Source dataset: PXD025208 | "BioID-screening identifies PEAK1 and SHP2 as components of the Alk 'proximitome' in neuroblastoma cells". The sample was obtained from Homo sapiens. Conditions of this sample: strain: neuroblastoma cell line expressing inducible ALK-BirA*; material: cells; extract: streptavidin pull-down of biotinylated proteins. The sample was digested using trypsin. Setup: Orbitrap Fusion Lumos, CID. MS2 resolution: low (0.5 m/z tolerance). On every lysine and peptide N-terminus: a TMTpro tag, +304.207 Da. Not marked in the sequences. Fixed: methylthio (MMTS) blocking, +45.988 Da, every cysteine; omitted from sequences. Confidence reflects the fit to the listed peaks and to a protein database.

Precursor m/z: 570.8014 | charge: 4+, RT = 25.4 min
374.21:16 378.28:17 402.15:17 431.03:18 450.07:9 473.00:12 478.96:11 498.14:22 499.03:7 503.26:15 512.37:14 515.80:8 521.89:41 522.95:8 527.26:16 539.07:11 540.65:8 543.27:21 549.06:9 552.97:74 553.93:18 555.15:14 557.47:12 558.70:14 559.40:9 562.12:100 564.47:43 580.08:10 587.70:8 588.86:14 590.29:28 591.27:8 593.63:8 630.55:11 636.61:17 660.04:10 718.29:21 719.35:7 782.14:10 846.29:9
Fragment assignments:
* 374.21 = y(4)+
* 503.26 = y(5)+
* 590.29 = y(6)+
* 718.29 = y(7)+
* 782.14 = b(10)++
* 521.89 = b(10)+++
* 564.47 = b(11)+++
* 846.29 = y(9)+ or b(11)++
* 591.27 = y(6)+ isotope
* 719.35 = y(7)+ isotope
Plausible peptides:
- EKEHASGSGAQSEAAGR	99%
Monoisotopic mass: 2279.1751 Da
Explained intensity: 27%
Bond coverage: 4 of 16
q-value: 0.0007
Protein's organism: Homo sapiens
Measured neutral mass: 2279.176 Da